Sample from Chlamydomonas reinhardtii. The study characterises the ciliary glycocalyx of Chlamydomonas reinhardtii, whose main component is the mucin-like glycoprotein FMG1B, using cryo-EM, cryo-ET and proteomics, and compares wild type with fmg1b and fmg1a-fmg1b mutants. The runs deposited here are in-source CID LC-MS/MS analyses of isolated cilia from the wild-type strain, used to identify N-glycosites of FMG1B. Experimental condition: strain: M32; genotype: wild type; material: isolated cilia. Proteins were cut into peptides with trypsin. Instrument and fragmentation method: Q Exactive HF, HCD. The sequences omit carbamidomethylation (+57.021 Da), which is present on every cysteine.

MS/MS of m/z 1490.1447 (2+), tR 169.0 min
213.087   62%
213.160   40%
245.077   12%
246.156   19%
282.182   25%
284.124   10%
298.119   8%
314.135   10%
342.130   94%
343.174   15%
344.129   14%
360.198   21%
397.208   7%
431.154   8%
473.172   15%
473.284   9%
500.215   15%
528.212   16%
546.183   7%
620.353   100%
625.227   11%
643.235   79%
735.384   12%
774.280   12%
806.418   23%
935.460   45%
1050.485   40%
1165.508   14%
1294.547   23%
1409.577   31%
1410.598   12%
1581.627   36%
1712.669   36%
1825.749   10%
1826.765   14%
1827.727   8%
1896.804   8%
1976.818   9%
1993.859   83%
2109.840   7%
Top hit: VLMPDEWDPALMGDDEDDEADFINAR - high
Modified residues: none
Molecular formula: C127H187N31O48S2
Precursor mass error: +5.4 ppm
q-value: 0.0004
Observed mass: 2978.275 Da
Order not fixed by the main ion series: V1-L2, M3-D8, G13-D14, A25-R26
Peak assignments:
620.353,y5
342.130,int(PDE)
1993.859,y18
643.235,int(PDEWD)
213.087,int(PD)
935.460,y8
213.160,b2
1050.485,y9
1712.669,y15
1581.627,y14
1409.577,y12
282.182,int(PAL)
1294.547,y11
806.418,y7
360.198,y3
246.156,y2
528.212,int(PDEW)
343.174,y3-NH3
473.172,int(MPDE)
1165.508,y10
1826.765,y16 M+1
344.129,int(MPD)
735.384,y6
245.077,int(DE)
1825.749,y16
284.124,int(DPA)
473.284,y4
1976.818,y18-NH3
431.154,int(DEW)
1896.804,y17
397.208,int(DPAL)
546.183,int(DEWD)